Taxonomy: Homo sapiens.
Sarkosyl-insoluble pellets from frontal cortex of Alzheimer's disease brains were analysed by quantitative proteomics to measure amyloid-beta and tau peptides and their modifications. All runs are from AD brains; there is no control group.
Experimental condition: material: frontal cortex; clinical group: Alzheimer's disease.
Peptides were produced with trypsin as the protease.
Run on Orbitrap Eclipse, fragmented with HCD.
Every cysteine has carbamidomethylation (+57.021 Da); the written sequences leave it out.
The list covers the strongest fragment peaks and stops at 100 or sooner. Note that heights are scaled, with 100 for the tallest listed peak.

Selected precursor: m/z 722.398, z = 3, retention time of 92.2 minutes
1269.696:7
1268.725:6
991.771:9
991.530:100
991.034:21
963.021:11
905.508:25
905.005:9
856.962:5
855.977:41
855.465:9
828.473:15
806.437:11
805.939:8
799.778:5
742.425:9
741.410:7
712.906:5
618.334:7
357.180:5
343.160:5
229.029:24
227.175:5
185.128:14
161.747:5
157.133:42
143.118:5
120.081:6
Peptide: AIGDVVEGRPELTPIAIMAGR
Confidence: very likely, 90%
Other possibilities: none close
Theoretical neutral mass: 2164.1674 Da; Intensity explained: 38%; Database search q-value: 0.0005; Protein match: Thioredoxin reductase 2, mitochondrial (TXNRD2, Q9NNW7); Organism: Homo sapiens; Neutral mass: 2164.172 Da; Residues whose order the peaks leave open: A1-I2, G3-D4, P10-T13, P14-I15, A16-R21
Peak annotations: a2 (157.133) | y19++ (991.034) | y8 (828.473) | b2 (185.128) | y15++ iso1 (806.437) | y16++ (855.465) | y17++ (905.005) | y15++ (805.939) | y14++ (741.410) | y6 (618.334) | y12 (1268.725) | y13++ (712.906) | b4 (357.180)